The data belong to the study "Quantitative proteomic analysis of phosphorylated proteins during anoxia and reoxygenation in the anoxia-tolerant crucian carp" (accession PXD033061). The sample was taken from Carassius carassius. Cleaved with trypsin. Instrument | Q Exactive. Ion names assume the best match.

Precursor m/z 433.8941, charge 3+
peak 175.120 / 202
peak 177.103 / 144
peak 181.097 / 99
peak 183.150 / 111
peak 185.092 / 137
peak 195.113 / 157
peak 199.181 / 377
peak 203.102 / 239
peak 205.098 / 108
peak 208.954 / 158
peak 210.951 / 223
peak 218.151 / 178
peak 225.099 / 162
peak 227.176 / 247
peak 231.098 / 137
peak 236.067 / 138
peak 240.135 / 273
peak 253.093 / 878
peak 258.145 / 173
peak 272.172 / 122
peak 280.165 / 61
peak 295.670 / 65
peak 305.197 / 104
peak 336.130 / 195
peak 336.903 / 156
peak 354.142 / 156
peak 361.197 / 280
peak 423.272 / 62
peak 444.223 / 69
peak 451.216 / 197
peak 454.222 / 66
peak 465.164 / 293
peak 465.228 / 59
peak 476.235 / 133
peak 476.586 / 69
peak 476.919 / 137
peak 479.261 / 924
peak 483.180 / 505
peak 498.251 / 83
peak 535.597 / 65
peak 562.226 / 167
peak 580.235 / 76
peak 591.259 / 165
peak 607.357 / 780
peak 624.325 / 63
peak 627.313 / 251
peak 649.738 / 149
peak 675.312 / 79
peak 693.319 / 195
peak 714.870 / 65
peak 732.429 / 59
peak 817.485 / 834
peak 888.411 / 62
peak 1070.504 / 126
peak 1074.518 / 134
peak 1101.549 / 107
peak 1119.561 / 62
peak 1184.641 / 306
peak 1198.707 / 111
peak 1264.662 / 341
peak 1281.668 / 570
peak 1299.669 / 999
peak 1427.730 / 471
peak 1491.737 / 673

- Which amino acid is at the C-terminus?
  The residue is lysine (K).

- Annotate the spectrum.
  479.261  y_4
240.135  y_4(2+)
607.357  y_5 +K
817.485  y_7 +PI
1184.641  y_10 +HTE
253.093  b_2 +DH
354.142  b_3 +T
483.180  b_4 +E
580.235  b_5 +P
693.319  b_6 +I
258.145  y_2-17
295.670  y_5-17(2+)
336.130  b_3-18
562.226  b_5-18
675.312  b_6-18
225.099  a_2
1299.669  precursor
177.103  int. GF-28
203.102  int. TE-28
205.098  int. GF
231.098  int. TE

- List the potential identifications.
  DHTEPIKGFQK 0.99

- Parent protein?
  Dihydrolipoamide acetyltransferase component of pyruvate dehydrogenase complex (dbt, A0A6P6M6Z6, Carassius auratus), residues 266 to 276; the same sequence is also encoded elsewhere (other genes: 1).

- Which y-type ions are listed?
  y4, y5, y7 and y10.

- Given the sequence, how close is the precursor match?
  The m/z should be 433.8946 in theory, so the error is -1.1 ppm.

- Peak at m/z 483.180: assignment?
  The peak at m/z 483.180 belongs to b_4, i.e. the first 4 residues (DHTE), charge 1+.